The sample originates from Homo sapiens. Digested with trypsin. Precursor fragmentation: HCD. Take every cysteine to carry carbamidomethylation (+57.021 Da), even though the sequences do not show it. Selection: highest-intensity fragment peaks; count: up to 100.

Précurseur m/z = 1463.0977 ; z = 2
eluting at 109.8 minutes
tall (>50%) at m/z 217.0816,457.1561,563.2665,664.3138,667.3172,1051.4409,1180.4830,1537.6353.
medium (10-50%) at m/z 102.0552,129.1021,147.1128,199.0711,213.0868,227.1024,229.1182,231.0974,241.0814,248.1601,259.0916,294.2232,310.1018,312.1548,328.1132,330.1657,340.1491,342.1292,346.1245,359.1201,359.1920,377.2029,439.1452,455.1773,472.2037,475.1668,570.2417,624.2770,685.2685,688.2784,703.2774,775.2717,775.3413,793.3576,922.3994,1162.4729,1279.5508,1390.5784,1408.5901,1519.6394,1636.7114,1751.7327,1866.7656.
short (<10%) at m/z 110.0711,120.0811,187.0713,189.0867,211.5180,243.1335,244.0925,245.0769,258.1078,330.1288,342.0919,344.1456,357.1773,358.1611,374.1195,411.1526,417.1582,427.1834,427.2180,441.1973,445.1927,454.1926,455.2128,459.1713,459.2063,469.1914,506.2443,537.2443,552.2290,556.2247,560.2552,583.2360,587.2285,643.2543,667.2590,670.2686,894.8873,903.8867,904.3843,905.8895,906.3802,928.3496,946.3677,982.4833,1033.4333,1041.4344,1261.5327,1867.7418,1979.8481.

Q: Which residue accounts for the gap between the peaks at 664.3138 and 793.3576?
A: Observed difference: 129.0438. Matching residue: glutamate (E). Residue mass: 129.0426.

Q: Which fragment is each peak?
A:
- y1+ +K, 147.1128
- y2+ +T, 248.1601
- y3+ +E, 377.2029
- y4+ +E, 506.2443
- y5+ +G, 563.2665
- y6+ +T, 664.3138
- y7+ +E, 793.3576
- y8+ +E, 922.3994
- y9+ +E, 1051.4409
- y10+ +E, 1180.4830
- y11+ +V, 1279.5508
- y12+ +E, 1408.5901
- y13+ +E, 1537.6353
- y14+ +V, 1636.7114
- y15+ +D, 1751.7327
- y16+ +D, 1866.7656
- y17+ +L, 1979.8481
- b2+ +EQ[+0.9840], 259.0916
- b3+ +S, 346.1245
- b4+ +E, 475.1668
- b6+ +LD, 703.2774
- b8+ +QD, 946.3677
- y1-H2O+, 129.1021
- y3-H2O+, 359.1920
- y7-H2O+, 775.3413
- y8-H2O+, 904.3843
- y9-H2O+, 1033.4333
- y10-H2O+, 1162.4729
- y11-H2O+, 1261.5327
- y12-H2O+, 1390.5784
- y13-H2O+, 1519.6394
- b2-H2O+, 241.0814
- b3-H2O+, 328.1132
- b4-H2O+, 457.1561
- b5-H2O+, 570.2417
- b6-H2O+, 685.2685
- b8-H2O+, 928.3496
- b9-H2O+, 1041.4344
- a1+, 102.0552
- a2+, 231.0974
- int GE, 187.0713
- int Q[+0.9840]S-CO, 189.0867
- int Q[+0.9840]S-H2O, 199.0711
- int Q[+0.9840]S, 217.0816
- int LD, 229.1182
- int EL, 243.1335
- int DQ, 244.0925
- int SEL-H2O, 312.1548
- int DDV, 330.1288
- int SEL, 330.1657
- int ELD-H2O, 340.1491
- int DLD, 344.1456
- int LDQ, 357.1773
- int ELD, 358.1611
- int DQD, 359.1201
- int EETG, 417.1582
- int SELD, 445.1927
- int DLDD, 459.1713
- int Q[+0.9840]SEL, 459.2063
- int LDQD, 472.2037

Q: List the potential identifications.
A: {"EQ[+0.9840]SELDQDLDDVEEVEEEETGEETK": 0.99}

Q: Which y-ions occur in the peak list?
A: y1, y2, y3, y4, y5, y6, y7, y8, y9, y10, y11, y12, y13, y14, y15, y16 and y17.

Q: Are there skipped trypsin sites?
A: Zero.